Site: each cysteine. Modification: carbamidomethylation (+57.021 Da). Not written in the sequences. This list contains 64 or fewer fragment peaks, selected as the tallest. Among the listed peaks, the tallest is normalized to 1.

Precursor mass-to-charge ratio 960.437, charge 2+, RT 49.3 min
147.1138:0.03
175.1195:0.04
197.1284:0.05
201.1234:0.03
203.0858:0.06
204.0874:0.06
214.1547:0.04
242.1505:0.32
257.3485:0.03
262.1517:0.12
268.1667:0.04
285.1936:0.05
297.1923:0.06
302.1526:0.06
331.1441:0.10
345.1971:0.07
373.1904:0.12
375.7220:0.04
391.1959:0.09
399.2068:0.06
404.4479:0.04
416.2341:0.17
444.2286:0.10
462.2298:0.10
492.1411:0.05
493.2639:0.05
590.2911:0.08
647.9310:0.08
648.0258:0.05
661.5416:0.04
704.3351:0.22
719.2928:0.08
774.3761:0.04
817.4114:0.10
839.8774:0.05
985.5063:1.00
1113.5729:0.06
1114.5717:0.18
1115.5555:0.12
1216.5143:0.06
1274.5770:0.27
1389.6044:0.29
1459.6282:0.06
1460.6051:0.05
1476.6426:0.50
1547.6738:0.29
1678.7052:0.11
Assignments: 175.1195 y_1 +R; 262.1517 y_2 +S; 391.1959 y_3 +E; 462.2298 y_4 +A; 590.2911 y_5 +Q; 704.3351 y_6 +N; 817.4114 y_7 +L; 985.5063 y_9 +PA; 493.2639 y_9++; 1274.5770 y_11 +CE; 1389.6044 y_12 +D; 1476.6426 y_13 +S; 1547.6738 y_14 +A; 1678.7052 y_15 +M; 839.8774 y_15++; 242.1505 b_3 +AGI; 373.1904 b_4 +M; 444.2286 b_5 +A; 1216.5143 b_12; 1459.6282 y_13-NH3; 214.1547 a_3; 345.1971 a_4; 416.2341 a_5; 203.0858 internal-MA; 302.1526 internal-GIM; 492.1411 internal-SDCE
Peptide: AGIMASDCEPALNQAESR
Conf.: very strong, 99%
Modified residues: only the fixed ones | Formula: C76H126N24O30S2 | Theoretical neutral mass: 1918.8513 Da | Backbone bonds with an ion: 13 of 17 | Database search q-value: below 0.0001 | Protein: Neurochondrin (Ncdn, Q9Z0E0) | Species: Mus musculus

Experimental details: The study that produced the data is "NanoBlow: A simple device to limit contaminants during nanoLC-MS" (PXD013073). Species: Mus musculus. Recorded for this sample: material: brain tryptic digest; dose: 100 ng peptide injected. The peptides result from digestion with trypsin. MS instrument: Q Exactive | fragmentation: HCD.